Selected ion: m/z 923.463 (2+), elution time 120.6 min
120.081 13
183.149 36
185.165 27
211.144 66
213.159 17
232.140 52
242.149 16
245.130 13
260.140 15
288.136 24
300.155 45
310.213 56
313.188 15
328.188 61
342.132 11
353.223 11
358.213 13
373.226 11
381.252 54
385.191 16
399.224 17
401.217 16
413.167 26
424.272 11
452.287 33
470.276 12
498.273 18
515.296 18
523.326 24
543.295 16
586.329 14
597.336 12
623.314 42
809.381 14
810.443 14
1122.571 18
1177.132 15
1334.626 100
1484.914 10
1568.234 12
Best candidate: VLDALPDEALADYLDGR
Reliability: 90%
Modified residues: none; Matched intensity: 41%; Bonds covered: 7 of 16; Observed mass: 1844.911 Da
Explained peaks: 232.140 [y2 +GR] | 623.314 [y5 +YLD] | 809.381 [y7 +AD] | 1334.626 [y12] | 213.159 [b2 +VL] | 328.188 [b3 +D] | 399.224 [b4 +A] | 185.165 [a2] | 300.155 [int. LDA] | 342.132 [int. PDE] | 413.167 [int. PDEA]

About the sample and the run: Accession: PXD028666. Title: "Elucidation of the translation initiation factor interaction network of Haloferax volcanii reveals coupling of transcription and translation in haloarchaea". Organism: Haloferax volcanii. Recorded for this sample: material: cytoplasmic extract, nickel affinity eluate; extract: His6-tag co-affinity isolation, tryptic digest. The protease used was trypsin. The instrument in this experiment was LTQ Orbitrap Velos; ions were fragmented by HCD.